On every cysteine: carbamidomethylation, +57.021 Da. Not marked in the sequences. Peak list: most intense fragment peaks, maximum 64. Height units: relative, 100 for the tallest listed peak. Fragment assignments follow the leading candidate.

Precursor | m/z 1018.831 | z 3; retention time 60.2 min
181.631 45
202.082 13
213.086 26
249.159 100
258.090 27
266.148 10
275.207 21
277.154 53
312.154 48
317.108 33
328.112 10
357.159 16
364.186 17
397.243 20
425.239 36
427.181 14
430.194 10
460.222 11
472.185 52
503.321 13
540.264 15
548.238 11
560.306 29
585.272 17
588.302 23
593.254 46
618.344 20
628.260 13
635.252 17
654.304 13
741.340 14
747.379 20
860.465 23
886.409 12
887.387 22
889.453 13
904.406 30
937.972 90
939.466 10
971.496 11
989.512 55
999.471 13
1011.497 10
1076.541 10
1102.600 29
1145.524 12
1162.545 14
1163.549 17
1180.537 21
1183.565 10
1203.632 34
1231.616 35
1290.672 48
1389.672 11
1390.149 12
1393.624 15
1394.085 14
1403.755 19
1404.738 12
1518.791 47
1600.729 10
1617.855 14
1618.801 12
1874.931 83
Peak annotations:
- 275.21: y(2)
- 503.32: y(4)
- 618.34: y(5)
- 747.38: y(6)
- 860.47: y(7)
- 989.51: y(8)
- 1102.60: y(9)
- 1203.63: y(10)
- 1290.67: y(11)
- 1403.76: y(12)
- 1518.79: y(13)
- 1617.86: y(14)
- 889.45: y(15) 2+
- 1874.93: y(16)
- 937.97: y(16) 2+
- 1231.62: y(21) 2+
- 1389.67: y(24) 2+
- 277.15: b(2)
- 364.19: b(3)
- 593.25: b(5)
- 904.41: b(8)
- 1180.54: b(10)
- 971.50: y(8)-H2O
- 460.22: b(4)-H2O
- 887.39: b(8)-NH3
- 999.47: b(9)-H2O
- 1162.55: b(10)-H2O
- 249.16: a(2)
- 202.08: SN internal
- 213.09: DP internal
- 258.09: PC internal
- 312.15: PDV internal
- 317.11: SND internal
- 328.11: DPD internal
- 357.16: PCV internal
- 425.24: PDVI internal
- 427.18: DPDV internal
- 430.19: LSND internal
- 472.19: PCVD internal
- 585.27: PCVDL internal
- 588.30: PDVIY internal
- 1163.55: b(10)-H2O 13C
Sequence: YLSNDPDVIYPCVDLSTIEIEDIDKK, probability 0.99
Mods: only the fixed ones
Intensity explained: 79%
Organism: Saccharomyces cerevisiae
Precursor neutral mass: 3053.471 Da

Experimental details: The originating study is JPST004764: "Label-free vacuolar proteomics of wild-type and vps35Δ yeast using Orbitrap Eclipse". Sample species: Saccharomyces cerevisiae. Enzyme: trypsin. Instrument and fragmentation method: Orbitrap Eclipse, HCD.